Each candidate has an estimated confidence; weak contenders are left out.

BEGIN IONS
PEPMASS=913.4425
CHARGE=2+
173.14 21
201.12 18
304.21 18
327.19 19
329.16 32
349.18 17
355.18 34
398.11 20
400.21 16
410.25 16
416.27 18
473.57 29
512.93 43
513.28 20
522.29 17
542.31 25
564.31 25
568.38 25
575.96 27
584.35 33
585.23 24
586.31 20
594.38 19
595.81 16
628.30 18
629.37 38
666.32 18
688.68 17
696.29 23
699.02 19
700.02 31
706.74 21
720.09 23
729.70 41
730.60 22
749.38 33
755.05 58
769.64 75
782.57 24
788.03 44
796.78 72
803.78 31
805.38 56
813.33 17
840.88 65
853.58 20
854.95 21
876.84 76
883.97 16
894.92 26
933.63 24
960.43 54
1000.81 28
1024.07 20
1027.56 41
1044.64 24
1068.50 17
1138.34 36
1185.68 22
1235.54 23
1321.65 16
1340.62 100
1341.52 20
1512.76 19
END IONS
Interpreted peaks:
- y(2) +ER, 304.21
- y(6), 749.38
- y(11), 1340.62
- y(13) +TA, 1512.76
- y(14)(2+) +L, 813.33
- b(2) +IS, 201.12
- b(13)(2+), 696.29
- a(2), 173.14
- y(11)+i, 1341.52
Proposed sequence: ISLTAPDEHIQEGMER
Match confidence: 90%
Could also be: none
Theoretical neutral mass: 1824.8676 Da
Error: +1.6 ppm
Intensity explained: 14%
Bonds covered: 6 of 15
Protein's organism: Trichodesmium erythraeum
Measured neutral mass: 1824.870 Da

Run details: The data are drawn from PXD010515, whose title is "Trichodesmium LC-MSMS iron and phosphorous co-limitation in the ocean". The analysed material came from Trichodesmium erythraeum IMS101. Sample conditions: strain: IMS101. The digestion used trypsin. Spectra were acquired on Orbitrap Fusion. Fragment tolerance: 0.5 m/z.